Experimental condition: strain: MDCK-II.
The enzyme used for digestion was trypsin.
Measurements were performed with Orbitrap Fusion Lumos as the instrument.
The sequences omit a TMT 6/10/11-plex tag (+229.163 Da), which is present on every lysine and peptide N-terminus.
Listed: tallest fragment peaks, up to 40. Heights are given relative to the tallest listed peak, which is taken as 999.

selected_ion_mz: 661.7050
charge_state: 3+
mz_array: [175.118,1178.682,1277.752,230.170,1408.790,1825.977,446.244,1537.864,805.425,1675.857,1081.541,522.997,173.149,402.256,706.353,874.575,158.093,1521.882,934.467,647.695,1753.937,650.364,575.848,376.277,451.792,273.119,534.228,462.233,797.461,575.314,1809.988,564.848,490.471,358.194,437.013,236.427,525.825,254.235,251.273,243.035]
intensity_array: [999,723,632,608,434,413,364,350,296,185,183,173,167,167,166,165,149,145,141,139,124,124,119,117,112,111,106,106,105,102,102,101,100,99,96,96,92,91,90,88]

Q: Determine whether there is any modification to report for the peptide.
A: No, none to report.

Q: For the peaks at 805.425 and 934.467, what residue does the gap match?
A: Difference 129.042, in line with glutamate (E) (residue mass 129.043).

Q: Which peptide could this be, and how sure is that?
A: TDKVFEVMLATDR [99%]

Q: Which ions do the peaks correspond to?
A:
  158.093 y1-NH3
  175.118 y1
  230.170 whole tag
  273.119 y2-NH3
  402.256 b3^2+
  446.244 b2
  451.792 b4^2+
  462.233 y4
  575.314 y5
  706.353 y6
  805.425 y7
  934.467 y8
  1081.541 y9
  1178.682 b6
  1277.752 b7
  1408.790 b8
  1521.882 b9
  1537.864 y11

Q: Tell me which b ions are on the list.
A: b2, b3, b4, b6, b7, b8 and b9.

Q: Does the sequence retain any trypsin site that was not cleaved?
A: 1, located after K3.

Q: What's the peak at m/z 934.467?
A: At m/z 934.467 the ion is y8, which denotes the last 8 residues (EVMLATDR), charge 1+.